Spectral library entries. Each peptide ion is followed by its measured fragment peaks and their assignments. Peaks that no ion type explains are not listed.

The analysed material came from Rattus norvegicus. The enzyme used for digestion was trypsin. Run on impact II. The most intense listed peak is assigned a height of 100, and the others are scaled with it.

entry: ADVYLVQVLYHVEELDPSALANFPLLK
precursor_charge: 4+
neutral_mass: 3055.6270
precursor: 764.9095
peak_mz: [187.070,211.143,228.133,235.142,238.118,249.159,256.128,258.144,260.196,263.137,277.154,286.139,324.228,333.154,341.216,376.221,378.164,421.205,449.201,470.332,491.247,504.280,513.279,534.290,562.283,585.843,586.345,617.398,661.349,731.441,785.459,789.410,802.478,888.478,915.563,986.598,1073.630,1152.668,1170.682]
ab: [8,8,10,7,10,13,9,7,12,10,15,45,10,7,14,12,9,14,29,72,7,6,7,12,31,9,11,31,17,57,7,7,100,8,47,28,21,6,10]
ion: ["b2","PL internal","VQ internal","VY-CO internal","PSA-H2O internal","YL-CO internal","PSA internal","a3","y2","VY internal","YL internal","b3","PLL internal","ANF internal","LVQ internal","VYL internal","DVY internal","a4","b4","y4","DVYL internal","YLVQ internal","VLYH internal","a5","b5","y11²⁺","y11²⁺ iso1","y5","b6","y6","y7-NH3","b7","y7","b8","y8","y9","y10","y11-H2O","y11"]
ID confidence: 0.99

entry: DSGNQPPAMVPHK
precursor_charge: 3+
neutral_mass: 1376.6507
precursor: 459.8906
peak_mz: [242.076,284.171,300.136,374.131,381.225,480.298,485.158,502.187,682.378,762.403,779.422,876.482]
ab: [21,21,20,42,100,22,13,33,24,12,72,32]
ion: ["b3-H2O","y2","PAM internal","b4","y3","y4","b5-NH3","b5","y6","y7-NH3","y7","y8"]
ID confidence: 0.99